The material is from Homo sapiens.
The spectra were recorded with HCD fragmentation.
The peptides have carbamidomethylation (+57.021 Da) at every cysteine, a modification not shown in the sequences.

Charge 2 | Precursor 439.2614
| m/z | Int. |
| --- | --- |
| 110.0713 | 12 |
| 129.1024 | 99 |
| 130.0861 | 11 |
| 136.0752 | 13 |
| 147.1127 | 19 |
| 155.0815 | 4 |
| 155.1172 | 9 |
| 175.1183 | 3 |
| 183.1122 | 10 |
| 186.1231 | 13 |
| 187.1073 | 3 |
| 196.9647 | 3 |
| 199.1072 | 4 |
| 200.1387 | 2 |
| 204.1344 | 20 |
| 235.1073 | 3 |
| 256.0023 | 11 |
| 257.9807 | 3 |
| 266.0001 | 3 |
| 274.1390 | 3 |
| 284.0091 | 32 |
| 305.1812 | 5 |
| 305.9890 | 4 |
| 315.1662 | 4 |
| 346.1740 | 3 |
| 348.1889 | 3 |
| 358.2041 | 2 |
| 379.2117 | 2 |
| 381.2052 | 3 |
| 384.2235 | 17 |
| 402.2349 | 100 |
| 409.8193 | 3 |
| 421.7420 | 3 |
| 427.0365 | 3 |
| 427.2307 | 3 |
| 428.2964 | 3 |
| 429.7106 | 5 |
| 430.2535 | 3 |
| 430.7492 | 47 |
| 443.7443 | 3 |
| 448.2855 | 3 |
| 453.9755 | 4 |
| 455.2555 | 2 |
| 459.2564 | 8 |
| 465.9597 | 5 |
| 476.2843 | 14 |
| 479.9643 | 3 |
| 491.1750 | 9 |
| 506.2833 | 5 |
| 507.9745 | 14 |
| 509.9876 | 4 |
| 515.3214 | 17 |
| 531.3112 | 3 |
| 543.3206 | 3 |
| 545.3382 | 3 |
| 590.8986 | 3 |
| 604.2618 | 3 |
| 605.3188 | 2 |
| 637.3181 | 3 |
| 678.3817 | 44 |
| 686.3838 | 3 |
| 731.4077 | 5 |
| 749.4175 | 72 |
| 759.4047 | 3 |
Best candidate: KAYLPTGK [99%]
Modified residues: none; Formula: C41H68N10O11; Calculated mass: 876.5069 Da; Share of listed intensity explained: 73%; Protein match: Ubiquitin-like-conjugating enzyme ATG3 (ATG3, Q9NT62); Organism: Homo sapiens; Residues whose order the peaks leave open: none
Fragment assignments: 147.11 y1, 204.13 y2, 305.18 y3, 402.23 y4, 515.32 y5, 678.38 y6, 749.42 y7, 200.14 b2, 476.28 b4, 731.41 b7, 129.10 y1-H2O, 130.09 y1-NH3, 186.12 y2-H2O, 187.11 y2-NH3, 384.22 y4-H2O, 183.11 b2-NH3, 346.17 b3-NH3, 459.26 b4-NH3, 430.25 prec-H2O(2+), 430.75 prec-NH3(2+), 199.11 internal PT, 235.11 internal AY, 348.19 internal AYL, 136.08 Y immonium